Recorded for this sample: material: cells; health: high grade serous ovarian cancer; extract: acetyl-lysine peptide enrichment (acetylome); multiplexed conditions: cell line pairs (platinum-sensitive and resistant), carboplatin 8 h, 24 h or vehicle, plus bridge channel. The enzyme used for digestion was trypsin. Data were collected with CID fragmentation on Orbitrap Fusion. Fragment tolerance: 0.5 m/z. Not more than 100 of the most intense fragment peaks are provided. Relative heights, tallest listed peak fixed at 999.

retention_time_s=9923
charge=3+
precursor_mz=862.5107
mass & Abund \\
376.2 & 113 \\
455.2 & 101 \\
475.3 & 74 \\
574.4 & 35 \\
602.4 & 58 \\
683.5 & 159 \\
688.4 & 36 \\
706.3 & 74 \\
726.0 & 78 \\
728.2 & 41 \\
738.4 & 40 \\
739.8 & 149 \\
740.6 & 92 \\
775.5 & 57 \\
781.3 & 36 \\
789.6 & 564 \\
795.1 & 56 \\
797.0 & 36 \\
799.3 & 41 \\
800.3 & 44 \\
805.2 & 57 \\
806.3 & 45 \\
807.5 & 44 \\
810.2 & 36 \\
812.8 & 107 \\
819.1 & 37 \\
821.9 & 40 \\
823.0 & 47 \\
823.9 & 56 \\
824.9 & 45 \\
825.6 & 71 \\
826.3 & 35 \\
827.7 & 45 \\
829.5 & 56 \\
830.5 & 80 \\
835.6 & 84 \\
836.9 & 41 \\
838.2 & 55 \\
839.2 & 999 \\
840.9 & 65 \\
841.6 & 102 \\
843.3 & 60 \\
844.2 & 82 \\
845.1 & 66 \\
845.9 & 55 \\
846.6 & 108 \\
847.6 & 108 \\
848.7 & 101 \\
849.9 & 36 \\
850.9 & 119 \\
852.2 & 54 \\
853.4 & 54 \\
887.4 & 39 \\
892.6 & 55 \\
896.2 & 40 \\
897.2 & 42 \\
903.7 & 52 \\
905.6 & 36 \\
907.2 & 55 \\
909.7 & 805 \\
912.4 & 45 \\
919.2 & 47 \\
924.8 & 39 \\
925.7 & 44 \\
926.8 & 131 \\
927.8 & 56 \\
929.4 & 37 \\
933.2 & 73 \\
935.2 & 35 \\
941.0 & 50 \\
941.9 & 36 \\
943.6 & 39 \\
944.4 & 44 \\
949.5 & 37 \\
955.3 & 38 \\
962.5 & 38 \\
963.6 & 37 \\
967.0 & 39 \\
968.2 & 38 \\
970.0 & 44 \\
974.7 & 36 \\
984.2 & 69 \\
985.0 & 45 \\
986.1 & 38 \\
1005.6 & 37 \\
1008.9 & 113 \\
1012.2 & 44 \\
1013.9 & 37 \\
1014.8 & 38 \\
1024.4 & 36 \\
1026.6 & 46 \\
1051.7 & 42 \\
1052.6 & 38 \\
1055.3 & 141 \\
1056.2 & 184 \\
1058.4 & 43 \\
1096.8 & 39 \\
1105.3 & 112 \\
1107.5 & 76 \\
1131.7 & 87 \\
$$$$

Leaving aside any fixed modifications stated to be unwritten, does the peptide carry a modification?
Yes: a TMT 6/10/11-plex tag on the N-terminus and a TMT 6/10/11-plex tag on K18.

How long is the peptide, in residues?
The peptide has 18 residues.

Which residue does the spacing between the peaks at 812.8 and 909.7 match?
The residue mass of proline (P) is 97.1, which matches the gap of 96.9.

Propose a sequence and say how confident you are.
(tmt)-SYLLVYYPHIVVPPLPEK(tmt) (0.99)

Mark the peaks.
376.2 y1 | 812.8 y5 | 909.7 y6 | 1008.9 y7 | 1131.7 b7 | 683.5 b9++ | 739.8 b10++ | 789.6 b11++ | 839.2 b12++

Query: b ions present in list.
b7, b9, b10, b11 and b12.

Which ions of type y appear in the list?
y1, y5, y6 and y7.

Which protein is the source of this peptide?
Sorting nexin-4 (SNX4, O95219), residues 115 to 132.

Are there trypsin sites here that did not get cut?
None.